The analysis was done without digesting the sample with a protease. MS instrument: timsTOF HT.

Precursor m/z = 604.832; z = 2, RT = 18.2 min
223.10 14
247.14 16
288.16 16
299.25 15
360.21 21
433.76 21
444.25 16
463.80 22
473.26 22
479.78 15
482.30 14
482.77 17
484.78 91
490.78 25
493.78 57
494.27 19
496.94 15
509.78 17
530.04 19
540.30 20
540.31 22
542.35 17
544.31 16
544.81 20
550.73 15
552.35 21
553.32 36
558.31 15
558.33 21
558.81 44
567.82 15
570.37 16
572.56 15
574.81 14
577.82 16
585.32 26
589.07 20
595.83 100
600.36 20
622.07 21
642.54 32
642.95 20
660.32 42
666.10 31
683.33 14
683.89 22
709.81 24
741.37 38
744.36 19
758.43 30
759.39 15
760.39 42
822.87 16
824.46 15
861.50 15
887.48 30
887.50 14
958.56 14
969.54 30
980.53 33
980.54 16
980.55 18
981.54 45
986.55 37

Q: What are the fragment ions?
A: 223.10 [y2+ +FG], 980.54 [y9+], 490.78 [y9++], 540.31 [y10++ +V], 660.32 [b6+], 759.39 [b7+ +V], 887.48 [b8+ +K], 444.25 [b8++], 986.55 [b9+ +V], 493.78 [b9++], 741.37 [b7-H2O+], 969.54 [b9-NH3+], 484.78 [b9-H2O++], 558.31 [b10-H2O++], 558.81 [b10-NH3++], 288.16 [a3+], 958.56 [a9+], 595.83 [precursor-H2O++]

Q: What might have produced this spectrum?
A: EVSTKDVKVFG
How sure: firm
Close rivals: none in contention

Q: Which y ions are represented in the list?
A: y2, y9 and y10.

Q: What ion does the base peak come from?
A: m/z 595.83 is labelled precursor-H2O++, which refers to the whole peptide after loss of water.